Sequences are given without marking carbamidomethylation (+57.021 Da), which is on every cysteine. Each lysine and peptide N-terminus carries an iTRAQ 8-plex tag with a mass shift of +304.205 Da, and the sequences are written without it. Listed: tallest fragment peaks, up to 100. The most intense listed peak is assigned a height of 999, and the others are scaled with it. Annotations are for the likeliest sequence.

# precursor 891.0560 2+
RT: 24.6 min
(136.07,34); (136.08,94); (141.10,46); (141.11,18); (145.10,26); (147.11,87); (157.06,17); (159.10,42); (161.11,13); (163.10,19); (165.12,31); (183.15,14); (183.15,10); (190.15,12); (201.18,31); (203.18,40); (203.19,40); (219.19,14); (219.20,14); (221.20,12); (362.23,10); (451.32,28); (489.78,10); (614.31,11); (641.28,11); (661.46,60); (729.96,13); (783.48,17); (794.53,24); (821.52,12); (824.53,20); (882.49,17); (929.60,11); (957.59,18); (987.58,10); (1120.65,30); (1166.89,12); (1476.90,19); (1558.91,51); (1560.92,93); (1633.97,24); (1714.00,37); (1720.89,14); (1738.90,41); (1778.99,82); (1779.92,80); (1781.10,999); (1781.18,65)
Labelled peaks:
mz,ion
451.32,y1 +K
661.46,y3 +PL
824.53,y4 +Y
987.58,y5 +Y
362.23,b1 +G
794.53,b2 +K
957.59,b3 +Y
1120.65,b4 +Y
929.60,a3
1781.10,precursor
136.08,immonium Y
Suggested sequence: GKYYPLK
Chance of being right: 0.90
Chemical formula: C64[13C]21H137N18[15N]3O19 | Theoretical neutral mass: 1780.1015 Da | Mass error: -2.3 ppm | Explained intensity: 54% | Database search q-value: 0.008 | Protein match: Creatine kinase M-type (Ckm, P07310) | Protein positions: 171-177 | Species: Mus musculus | Measured neutral mass: 1780.097 Da | Order not fixed by the main ion series: P5-L6

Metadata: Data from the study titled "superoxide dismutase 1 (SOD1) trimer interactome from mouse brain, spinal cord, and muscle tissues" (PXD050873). The sample derives from Mus musculus. Tissue homogenized for total protein; purified SOD1 dimer/trimer proteins covalently linked to magnetic carboxyl beads for pull-down; bound proteins eluted and identified by MALDI TOF/TOF mass spectrometry (5800 TOF/TOF), results processed in Scaffold. Experimental condition: genotype: wild type; material: skeletal muscle; extract: bead-bound proteins from SOD1 pull-down. The proteins had been digested by trypsin. Instrument for these spectra: 5800 TOF/TOF.